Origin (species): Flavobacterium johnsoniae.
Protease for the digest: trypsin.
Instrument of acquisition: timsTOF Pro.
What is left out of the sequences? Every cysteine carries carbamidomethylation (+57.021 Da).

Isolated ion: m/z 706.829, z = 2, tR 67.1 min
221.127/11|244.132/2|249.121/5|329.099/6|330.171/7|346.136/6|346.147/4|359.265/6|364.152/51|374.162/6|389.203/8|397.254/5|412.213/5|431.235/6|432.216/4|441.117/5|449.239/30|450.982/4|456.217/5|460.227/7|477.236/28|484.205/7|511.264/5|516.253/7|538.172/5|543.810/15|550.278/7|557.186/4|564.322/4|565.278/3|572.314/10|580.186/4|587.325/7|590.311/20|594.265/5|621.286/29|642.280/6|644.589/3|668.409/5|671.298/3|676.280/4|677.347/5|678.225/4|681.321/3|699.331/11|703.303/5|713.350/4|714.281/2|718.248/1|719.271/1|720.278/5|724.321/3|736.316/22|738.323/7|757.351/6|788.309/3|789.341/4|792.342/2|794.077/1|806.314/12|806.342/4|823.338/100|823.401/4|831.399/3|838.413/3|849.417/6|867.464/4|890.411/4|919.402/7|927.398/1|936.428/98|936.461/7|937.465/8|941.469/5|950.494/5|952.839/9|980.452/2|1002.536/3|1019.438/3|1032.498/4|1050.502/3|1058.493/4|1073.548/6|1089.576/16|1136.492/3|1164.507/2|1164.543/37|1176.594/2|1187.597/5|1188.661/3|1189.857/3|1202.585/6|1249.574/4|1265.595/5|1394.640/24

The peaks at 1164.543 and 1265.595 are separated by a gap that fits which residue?
The residue matching the gap of 101.052 is threonine (T), residue mass 101.048.

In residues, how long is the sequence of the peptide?
Peptide length = 13 residues.

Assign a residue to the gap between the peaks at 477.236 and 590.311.
Observed difference: 113.075. Matching residue: leucine or isoleucine (L/I). Residue mass: 113.084.

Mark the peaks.
823.34 y8 | 936.43 b9 | 364.15 b3 | 1164.54 y11 | 449.24 a4 | 621.29 y6 | 477.24 b4 | 736.32 y7 | 590.31 b5 | 806.31 y8-NH3 | 221.13 a2 | 572.31 b5-H2O | 516.25 y10-H2O++ | 919.40 y9-NH3 | 346.14 b3-H2O | 1265.60 y12 | 249.12 b2 | 677.35 b6 | 1032.50 y10-NH3 | 831.40 b8-H2O | 244.13 y2-NH3 | 719.27 y7-NH3

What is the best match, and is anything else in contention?
FTDILSDGSSENK (very strong)